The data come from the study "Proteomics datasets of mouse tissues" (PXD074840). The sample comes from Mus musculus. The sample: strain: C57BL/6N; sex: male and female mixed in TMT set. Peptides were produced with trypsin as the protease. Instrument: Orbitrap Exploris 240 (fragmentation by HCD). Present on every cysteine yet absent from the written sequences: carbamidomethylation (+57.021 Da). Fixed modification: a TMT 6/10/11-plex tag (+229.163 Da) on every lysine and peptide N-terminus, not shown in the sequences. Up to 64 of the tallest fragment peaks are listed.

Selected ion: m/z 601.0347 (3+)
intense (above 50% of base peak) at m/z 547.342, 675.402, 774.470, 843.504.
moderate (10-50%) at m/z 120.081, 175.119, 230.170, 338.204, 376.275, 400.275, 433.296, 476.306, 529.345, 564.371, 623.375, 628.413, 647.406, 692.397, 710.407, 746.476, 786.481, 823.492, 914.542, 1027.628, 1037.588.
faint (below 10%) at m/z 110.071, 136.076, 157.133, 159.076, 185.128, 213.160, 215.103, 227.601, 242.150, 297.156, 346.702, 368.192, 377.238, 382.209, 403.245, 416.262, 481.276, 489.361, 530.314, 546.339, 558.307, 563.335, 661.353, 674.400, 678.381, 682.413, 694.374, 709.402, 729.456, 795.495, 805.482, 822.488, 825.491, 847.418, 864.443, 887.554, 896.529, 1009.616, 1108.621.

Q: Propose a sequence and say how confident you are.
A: GLFQVLAGGTVLQLR
Conf.: firm

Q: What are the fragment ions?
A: 675.402: b4; 547.342: b3; 843.504: y8; 774.470: b5; 914.542: y9; 120.081: imm. F; 400.275: b2; 230.170: intact tag; 529.345: y4; 786.481: y7; 647.406: a4; 746.476: a5; 175.119: y1; 1027.628: y10; 628.413: y5; 159.076: internal-GT; 887.554: b6; 416.262: y3; 729.456: y6; 185.128: internal-LA; 825.491: y8-H2O; 896.529: y9-H2O; 157.133: internal-LA-CO; 1009.616: y10-H2O; 242.150: internal-LQ; 213.160: internal-VL